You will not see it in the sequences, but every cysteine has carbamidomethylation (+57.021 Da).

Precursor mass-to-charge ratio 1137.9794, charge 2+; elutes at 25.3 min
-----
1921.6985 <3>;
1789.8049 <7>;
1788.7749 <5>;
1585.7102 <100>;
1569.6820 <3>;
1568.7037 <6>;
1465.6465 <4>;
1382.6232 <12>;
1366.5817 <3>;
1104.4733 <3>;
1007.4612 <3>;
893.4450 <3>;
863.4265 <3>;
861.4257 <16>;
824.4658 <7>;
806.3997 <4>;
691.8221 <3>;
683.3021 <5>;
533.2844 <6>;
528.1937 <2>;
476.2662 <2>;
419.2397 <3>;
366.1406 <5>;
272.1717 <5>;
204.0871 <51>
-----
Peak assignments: {"272.1717": "y2 +PR", "419.2397": "y3 +F", "476.2662": "y4 +G", "533.2844": "y5 +G", "806.3997": "y7 +CL", "893.4450": "y8 +S", "1007.4612": "y9 +N", "1104.4733": "y10-NH3", "204.0871": "oxonium HexNAc", "366.1406": "oxonium HexHexNAc", "528.1937": "oxonium Hex2HexNAc", "691.8221": "Y0++", "1382.6232": "Y0", "1585.7102": "Y1", "1788.7749": "Y2"}
Plausible peptides:
#1 FNNNSCLGGFPR with an N-glycan of composition HexNAc2Hex3 (+892.317 Da) (unlocalised): 90%

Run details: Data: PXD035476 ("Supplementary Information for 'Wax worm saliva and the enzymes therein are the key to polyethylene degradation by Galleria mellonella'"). Sample: Galleria mellonella. Protease: trypsin. Mass spectrometer used: Q Exactive HF.